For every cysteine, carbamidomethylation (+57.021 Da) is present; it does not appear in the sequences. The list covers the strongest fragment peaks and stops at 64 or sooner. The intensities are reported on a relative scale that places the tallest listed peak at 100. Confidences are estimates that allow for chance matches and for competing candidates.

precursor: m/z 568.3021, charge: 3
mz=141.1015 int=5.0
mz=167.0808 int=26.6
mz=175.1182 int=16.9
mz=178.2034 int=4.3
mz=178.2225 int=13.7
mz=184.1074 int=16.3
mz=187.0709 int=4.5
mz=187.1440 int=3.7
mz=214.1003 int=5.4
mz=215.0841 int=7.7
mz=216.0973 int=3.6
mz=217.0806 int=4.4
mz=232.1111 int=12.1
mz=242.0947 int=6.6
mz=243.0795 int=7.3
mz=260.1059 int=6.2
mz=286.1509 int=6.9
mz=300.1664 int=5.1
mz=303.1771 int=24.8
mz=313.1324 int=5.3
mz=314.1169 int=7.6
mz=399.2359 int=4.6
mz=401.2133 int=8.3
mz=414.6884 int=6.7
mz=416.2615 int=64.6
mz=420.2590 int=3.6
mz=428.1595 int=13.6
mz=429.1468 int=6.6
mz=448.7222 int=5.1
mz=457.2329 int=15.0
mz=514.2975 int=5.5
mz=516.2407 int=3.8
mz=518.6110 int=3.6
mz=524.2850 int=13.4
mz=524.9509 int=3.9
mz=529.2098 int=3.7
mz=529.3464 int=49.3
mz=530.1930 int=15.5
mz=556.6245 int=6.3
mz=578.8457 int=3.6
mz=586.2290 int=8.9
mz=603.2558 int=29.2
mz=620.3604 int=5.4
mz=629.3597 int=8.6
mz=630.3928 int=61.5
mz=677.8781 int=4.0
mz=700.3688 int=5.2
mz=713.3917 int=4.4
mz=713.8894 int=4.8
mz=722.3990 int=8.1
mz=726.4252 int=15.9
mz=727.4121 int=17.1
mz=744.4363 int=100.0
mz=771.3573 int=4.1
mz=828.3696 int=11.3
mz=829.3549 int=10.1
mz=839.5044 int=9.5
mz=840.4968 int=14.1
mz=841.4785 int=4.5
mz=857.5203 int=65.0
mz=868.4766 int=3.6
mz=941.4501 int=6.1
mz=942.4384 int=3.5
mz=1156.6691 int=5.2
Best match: QMADTGK(+114.04)LNTLLQR
How sure: 99%
Modifications: a diglycine remnant of ubiquitin on K7
Molecular formula: C70H123N23O24S
Monoisotopic mass: 1701.8832 Da
Precursor mass error: +0.7 ppm
Explained intensity: 78%
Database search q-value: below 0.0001
Species: Homo sapiens
Order not shown by the fragments: Q1-M2, A3-T5, G6-K7
Peak annotations: y1 175.1182 | y2 303.1771 | y3 416.2615 | y4 529.3464 | y5 630.3928 | y6 744.4363 | y7 857.5203 | y9 1156.6691 | y9^2 578.8457 | y12^2 722.3990 | b2 260.1059 | y2-NH3 286.1509 | y3-NH3 399.2359 | y6-H2O 726.4252 | y6-NH3 727.4121 | y7-H2O 839.5044 | y7-NH3 840.4968 | y7-H2O^2 420.2590 | y10-H2O^2 620.3604 | y11-H2O^2 677.8781 | y12-H2O^2 713.3917 | y12-NH3^2 713.8894 | b2-H2O 242.0947 | b2-NH3 243.0795 | b3-H2O 313.1324 | b3-NH3 314.1169 | b4-H2O 428.1595 | b4-NH3 429.1468 | b5-H2O 529.2098 | b5-NH3 530.1930 | b6-H2O 586.2290 | b7-H2O 828.3696 | b7-NH3 829.3549 | b7-H2O^2 414.6884 | b8-H2O 941.4501 | b8-NH3 942.4384 | a2 232.1111 | internal-AD 187.0709 | internal-NT 216.0973 | internal-DT 217.0806 | internal-GK(+114.04) 300.1664 | internal-TGK(+114.04) 401.2133 | internal-TGK(+114.04)L 514.2975 | internal-DTGK(+114.04) 516.2407

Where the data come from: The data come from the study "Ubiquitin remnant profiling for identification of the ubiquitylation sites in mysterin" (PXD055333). The sample was prepared from Homo sapiens. Sample conditions: strain: HEK293T; material: cells; genotype: mysterin ATPase mutant (K2426A/K2775A) overexpression; extract: K-ε-GG ubiquitin remnant peptide enrichment. For digestion, trypsin was used. Instrument and fragmentation method: Orbitrap Fusion Lumos, HCD.